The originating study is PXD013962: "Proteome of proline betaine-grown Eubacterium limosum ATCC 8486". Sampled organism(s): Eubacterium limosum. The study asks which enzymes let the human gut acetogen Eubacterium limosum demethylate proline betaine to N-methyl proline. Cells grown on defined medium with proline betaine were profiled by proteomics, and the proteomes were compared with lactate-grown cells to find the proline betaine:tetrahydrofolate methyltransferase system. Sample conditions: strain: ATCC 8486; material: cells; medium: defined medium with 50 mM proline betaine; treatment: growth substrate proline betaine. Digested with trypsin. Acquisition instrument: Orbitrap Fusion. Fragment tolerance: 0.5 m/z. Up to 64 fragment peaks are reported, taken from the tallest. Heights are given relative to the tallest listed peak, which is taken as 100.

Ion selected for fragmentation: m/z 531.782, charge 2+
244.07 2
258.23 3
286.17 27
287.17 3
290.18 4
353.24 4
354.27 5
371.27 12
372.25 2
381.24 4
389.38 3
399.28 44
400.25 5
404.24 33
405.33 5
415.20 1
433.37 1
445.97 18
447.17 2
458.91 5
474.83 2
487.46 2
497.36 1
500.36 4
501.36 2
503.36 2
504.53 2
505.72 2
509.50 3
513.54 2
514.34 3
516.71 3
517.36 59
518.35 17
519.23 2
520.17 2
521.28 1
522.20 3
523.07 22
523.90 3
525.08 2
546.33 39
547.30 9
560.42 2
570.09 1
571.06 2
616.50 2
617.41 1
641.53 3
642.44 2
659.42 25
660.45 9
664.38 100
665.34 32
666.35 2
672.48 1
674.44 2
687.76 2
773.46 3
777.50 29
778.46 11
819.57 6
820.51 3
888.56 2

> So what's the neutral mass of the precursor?
The expression (m/z − 1.00728) × 2 evaluates to 1061.549 Da.

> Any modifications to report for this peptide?
Nope.

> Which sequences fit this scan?
GDILFINDR
Assignment confidence: high, 99%

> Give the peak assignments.
290.18 [y2] | 404.24 [y3] | 517.36 [y4] | 664.38 [y5] | 777.50 [y6] | 389.38 [y6^2+] | 445.97 [y7^2+] | 286.17 [b3] | 399.28 [b4] | 546.33 [b5] | 659.42 [b6] | 773.46 [b7] | 500.36 [y4-17] | 381.24 [b4-18] | 258.23 [a3] | 371.27 [a4] | 523.07 [p-18^2+] | 400.25 [b4 iso1] | 405.33 [y3 iso1] | 518.35 [y4 iso1] | 547.30 [b5 iso1] | 660.45 [b6 iso1] | 665.34 [y5 iso1] | 778.46 [y6 iso1]

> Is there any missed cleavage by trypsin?
No.

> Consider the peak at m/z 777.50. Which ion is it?
m/z 777.50 is due to y6, that is, the last 6 residues (LFINDR), charge 1+.

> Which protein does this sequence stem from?
Uncharacterized protein (B2M23_07925, A0A0U2MHS1), residues 30 to 38.

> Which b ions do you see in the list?
b3, b4, b5, b6 and b7.